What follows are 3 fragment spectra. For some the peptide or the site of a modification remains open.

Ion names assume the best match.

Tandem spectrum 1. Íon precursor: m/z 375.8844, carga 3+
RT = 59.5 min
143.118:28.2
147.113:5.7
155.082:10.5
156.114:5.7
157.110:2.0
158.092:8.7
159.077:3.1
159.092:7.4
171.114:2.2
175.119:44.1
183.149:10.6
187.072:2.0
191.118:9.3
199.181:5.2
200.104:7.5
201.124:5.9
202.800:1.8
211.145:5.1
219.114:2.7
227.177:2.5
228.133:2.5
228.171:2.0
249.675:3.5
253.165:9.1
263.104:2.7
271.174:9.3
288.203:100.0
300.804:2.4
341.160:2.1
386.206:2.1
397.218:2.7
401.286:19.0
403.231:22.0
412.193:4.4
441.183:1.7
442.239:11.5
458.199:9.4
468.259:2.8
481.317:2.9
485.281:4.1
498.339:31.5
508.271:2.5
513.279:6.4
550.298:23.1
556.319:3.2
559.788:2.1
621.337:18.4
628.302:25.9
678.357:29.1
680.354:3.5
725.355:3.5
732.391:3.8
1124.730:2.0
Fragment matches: 175.119 y1, 288.203 y2, 401.286 y3, 498.339 y4, 249.675 y4++, 171.114 b1, 442.239 b3, 513.279 b4, 628.302 b5, 725.355 b6, 157.110 y1-H2O, 158.092 y1-NH3, 271.174 y2-NH3, 481.317 y4-NH3, 143.118 a1, 485.281 a4, 159.077 DA-CO internal, 183.149 PI-CO internal, 187.072 DA internal, 199.181 IL-CO internal, 211.145 PI internal, 227.177 IL internal, 458.199 RDAD internal
Candidate: [Carbamidomethyl]-LRDADPILR (prob. 75%); else LRD[Carbamidomethyl]ADPILR (prob. 15%)
Protein's organism: Rattus norvegicus

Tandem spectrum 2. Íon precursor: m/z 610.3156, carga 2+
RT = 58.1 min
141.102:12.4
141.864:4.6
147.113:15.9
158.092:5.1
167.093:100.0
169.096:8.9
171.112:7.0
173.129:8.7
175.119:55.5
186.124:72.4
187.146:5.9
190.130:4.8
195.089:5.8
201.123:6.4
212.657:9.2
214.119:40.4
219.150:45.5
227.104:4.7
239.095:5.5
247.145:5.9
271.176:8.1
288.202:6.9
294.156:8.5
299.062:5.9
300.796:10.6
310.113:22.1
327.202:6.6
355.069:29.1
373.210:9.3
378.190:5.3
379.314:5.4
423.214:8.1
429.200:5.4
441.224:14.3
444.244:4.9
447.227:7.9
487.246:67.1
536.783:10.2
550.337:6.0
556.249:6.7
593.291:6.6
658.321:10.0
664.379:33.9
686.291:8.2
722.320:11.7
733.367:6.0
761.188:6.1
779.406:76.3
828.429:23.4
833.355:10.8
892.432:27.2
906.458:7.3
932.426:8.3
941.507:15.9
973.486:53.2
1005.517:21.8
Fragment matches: 175.119 y1, 288.202 y2, 550.337 y4, 664.379 y5, 779.406 y6, 973.486 y7, 487.246 y7++, 536.783 y8++, 247.145 b2, 441.224 b3, 556.249 b4, 833.355 b6, 932.426 b7, 158.092 y1-NH3, 271.176 y2-NH3, 423.214 b3-H2O, 219.150 a2, 294.156 VH[Carbamidomethyl] internal, 310.113 H[Carbamidomethyl]D internal
Candidate: FVH[Carbamidomethyl]DNYVIR (prob. 90%)
Formula: C56H82N16O15
Explained intensity: 45%
Cleavages seen: 8 of 8
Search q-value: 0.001
Protein's organism: Rattus norvegicus

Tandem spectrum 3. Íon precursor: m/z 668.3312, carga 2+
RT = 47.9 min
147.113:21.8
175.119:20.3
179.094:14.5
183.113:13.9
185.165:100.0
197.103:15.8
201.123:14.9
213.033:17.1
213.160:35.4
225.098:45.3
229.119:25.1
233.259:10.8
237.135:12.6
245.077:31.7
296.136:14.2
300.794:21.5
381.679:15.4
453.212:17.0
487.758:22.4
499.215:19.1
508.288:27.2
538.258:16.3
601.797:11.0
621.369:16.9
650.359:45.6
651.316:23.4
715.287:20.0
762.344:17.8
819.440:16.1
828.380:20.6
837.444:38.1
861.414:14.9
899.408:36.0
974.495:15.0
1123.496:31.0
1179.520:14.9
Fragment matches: 499.215 y4, 715.287 y6, 828.380 y7, 899.408 y8, 1123.496 y10, 213.160 b2, 508.288 b5, 621.369 b6, 837.444 b8, 974.495 b9, 487.758 b9++, 245.077 y2-H2O, 819.440 b8-H2O, 185.165 a2, 183.113 IS-H2O internal, 197.103 SH-CO internal, 201.123 IS internal, 225.098 SH internal, 229.119 VE internal, 237.135 HV internal, 296.136 SHA internal, 453.212 SEHV internal
Candidate: VISHAISEHVED (prob. 99%)
Formula: C57H90N16O21
Explained intensity: 69%
Cleavages seen: 6 of 11
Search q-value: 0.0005
Protein's organism: Rattus norvegicus

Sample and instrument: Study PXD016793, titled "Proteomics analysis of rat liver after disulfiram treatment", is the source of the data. This sample is of Rattus norvegicus origin. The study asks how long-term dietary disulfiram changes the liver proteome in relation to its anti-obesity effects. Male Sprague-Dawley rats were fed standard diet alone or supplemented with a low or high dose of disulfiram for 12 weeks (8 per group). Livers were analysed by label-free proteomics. The digesting enzyme was trypsin. Instrument = Q Exactive; fragmentation = HCD.